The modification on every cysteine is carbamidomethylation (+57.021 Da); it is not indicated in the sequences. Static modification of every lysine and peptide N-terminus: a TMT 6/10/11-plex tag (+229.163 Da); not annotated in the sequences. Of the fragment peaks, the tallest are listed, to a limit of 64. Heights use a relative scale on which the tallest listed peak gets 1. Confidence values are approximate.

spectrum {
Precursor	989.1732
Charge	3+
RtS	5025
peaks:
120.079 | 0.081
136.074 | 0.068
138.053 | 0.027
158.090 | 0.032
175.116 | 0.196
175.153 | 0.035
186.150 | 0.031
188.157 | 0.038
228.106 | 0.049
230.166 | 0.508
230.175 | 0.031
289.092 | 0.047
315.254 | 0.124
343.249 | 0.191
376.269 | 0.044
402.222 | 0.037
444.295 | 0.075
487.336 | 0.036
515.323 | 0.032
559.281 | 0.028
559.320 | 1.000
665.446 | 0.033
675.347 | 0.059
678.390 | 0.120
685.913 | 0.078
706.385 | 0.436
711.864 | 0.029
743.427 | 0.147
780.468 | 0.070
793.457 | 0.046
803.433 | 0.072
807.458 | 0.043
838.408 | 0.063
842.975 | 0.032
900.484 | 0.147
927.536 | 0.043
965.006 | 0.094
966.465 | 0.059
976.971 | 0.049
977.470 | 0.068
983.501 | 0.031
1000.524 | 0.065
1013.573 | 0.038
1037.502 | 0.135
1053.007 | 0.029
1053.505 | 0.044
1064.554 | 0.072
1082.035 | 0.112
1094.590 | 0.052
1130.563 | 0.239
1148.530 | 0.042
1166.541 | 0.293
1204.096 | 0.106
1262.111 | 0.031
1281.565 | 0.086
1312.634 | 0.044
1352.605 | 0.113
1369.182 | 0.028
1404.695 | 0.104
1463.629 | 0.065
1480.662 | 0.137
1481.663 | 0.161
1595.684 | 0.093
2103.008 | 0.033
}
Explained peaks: 175.116 y1 +R, 515.323 y4 +QLV, 675.347 y5 +C, 838.408 y6 +Y, 966.465 y7 +Q, 1037.502 y8 +A, 1166.541 y9 +E, 1281.565 y10 +D, 1352.605 y11 +A, 1480.662 y12 +Q, 1595.684 y13 +D, 976.971 y14^2 +K, 1082.035 y16^2 +PI, 1130.563 y17^2 +P, 1204.096 y18^2 +F, 343.249 b1 +L, 444.295 b2 +T, 559.320 b3 +D, 706.385 b4 +F, 803.433 b5 +P, 1013.573 b7 +PI, 685.913 b8^2 +K, 743.427 b9^2 +D, 807.458 b10^2 +Q, 842.975 b11^2 +A, 900.484 b12^2 +D, 965.006 b13^2 +E, 1000.524 b14^2 +A, 1064.554 b15^2 +Q, 158.090 y1-NH3, 1148.530 y9-H2O, 1463.629 y12-NH3, 315.254 a1, 678.390 a4, 983.501 p-NH3^3, 289.092 int. CQ, 665.446 int. PPIK, 780.468 int. PPIKD, 120.079 F immonium, 136.074 Y immonium, 230.166 whole tag, 977.470 y14^2 13C, 1481.663 y12 13C
Likeliest peptide: LTDFPPIKDQADEAQYCQLVR (almost certain)
Calculated monoisotopic mass: 2964.5421 Da
Precursor mass error: -14.9 ppm
Explained intensity: 87%
Backbone bonds with an ion: 17 of 20
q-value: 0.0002
Protein's organism: Mus musculus
Neutral mass: 2964.498 Da
Order taken from the database: P6-I7, Q18-V20

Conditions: Taxonomy: Mus musculus. Sample details: run type: fraction series; material: striatum; mixed conditions: vehicle + L-dopa and sitagliptin + L-dopa; fraction: fraction 03. The sample was digested using trypsin. MS/MS on Orbitrap Exploris 240, fragmentation by HCD.